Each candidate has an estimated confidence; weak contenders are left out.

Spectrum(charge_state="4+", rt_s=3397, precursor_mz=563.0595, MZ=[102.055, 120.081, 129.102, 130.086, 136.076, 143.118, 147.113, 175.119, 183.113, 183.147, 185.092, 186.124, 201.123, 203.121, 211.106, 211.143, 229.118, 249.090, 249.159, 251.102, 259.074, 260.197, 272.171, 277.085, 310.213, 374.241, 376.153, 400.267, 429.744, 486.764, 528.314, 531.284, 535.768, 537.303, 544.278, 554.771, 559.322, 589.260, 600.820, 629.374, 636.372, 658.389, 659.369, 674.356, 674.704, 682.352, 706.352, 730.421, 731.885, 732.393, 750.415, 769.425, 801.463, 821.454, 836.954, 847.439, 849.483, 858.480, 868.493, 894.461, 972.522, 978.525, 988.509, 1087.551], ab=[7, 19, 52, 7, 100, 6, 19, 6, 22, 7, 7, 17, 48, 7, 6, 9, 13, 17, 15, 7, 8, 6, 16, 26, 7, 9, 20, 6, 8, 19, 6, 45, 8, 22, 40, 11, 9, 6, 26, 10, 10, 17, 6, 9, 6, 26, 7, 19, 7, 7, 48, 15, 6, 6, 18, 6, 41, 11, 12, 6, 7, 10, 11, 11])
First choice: EVYGKPLVYLDNGATTQKPR (very likely)
Formula: C101H161N27O31 | Calculated mass: 2248.1852 Da | Backbone bonds with an ion: 15 of 19 | Observed mass: 2248.209 Da | Residues whose order the peaks leave open: E1-V2, Y3-K5, T16-Q17
Fragment assignments: 175.12 (y1), 272.17 (y2), 400.27 (y3), 629.37 (y5), 730.42 (y6), 801.46 (y7), 858.48 (y8), 429.74 (y8++), 972.52 (y9), 486.76 (y9++), 1087.55 (y10), 544.28 (y10++), 600.82 (y11++), 682.35 (y12++), 731.89 (y13++), 836.95 (y15++), 229.12 (b2), 674.36 (b6), 535.77 (y10-NH3++), 211.11 (b2-H2O), 769.43 (b7-H2O), 868.49 (b8-H2O), 102.06 (a1), 201.12 (a2), 183.15 (internal PL-CO), 186.12 (internal GK), 211.14 (internal PL), 310.21 (internal PLV), 136.08 (immonium Y), 732.39 (y13++ iso1)

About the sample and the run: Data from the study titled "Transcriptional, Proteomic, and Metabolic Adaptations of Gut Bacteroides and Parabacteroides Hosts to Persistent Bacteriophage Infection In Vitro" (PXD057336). Protease used: trypsin. Spectra from Orbitrap Exploris 480, fragmentation method HCD.